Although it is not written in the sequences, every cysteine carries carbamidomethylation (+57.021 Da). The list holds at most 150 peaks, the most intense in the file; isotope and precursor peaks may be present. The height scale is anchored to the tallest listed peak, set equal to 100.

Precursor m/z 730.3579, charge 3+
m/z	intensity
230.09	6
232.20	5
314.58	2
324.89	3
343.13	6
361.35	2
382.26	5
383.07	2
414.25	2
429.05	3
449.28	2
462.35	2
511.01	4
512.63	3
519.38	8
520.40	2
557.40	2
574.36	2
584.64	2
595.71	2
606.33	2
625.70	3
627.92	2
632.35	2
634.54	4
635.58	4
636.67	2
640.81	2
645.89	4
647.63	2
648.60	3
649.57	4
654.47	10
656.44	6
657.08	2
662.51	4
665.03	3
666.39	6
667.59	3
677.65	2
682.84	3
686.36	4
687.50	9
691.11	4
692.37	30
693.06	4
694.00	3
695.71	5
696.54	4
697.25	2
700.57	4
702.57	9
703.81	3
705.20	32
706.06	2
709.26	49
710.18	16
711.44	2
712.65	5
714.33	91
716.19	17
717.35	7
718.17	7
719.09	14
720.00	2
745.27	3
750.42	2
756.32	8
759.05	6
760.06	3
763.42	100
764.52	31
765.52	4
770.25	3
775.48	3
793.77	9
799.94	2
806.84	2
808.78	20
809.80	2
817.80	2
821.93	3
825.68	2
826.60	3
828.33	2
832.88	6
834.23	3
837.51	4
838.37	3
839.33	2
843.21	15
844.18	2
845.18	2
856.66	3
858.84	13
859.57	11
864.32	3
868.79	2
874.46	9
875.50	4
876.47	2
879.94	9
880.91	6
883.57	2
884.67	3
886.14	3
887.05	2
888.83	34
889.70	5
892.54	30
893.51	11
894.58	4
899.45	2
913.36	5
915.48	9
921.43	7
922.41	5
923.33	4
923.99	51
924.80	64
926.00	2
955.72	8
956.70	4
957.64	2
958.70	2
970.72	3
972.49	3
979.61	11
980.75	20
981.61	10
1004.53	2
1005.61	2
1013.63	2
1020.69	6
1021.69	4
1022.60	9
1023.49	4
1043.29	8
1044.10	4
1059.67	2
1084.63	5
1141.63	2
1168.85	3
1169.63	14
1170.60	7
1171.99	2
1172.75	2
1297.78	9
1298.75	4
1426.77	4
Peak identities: none made
Interpretation: none found

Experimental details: Organism: Homo sapiens. Conditions of this sample: strain: HEK293T; material: Flag-immunopurified G6PD from cells; genotype: G6PD site-specific acetyl-lysine K403; extract: in-gel trypsin digest of G6PD band. Proteolytic enzyme: trypsin. Run on LTQ Orbitrap, fragmented with CID. Expect fragment mass errors of up to 0.5 m/z.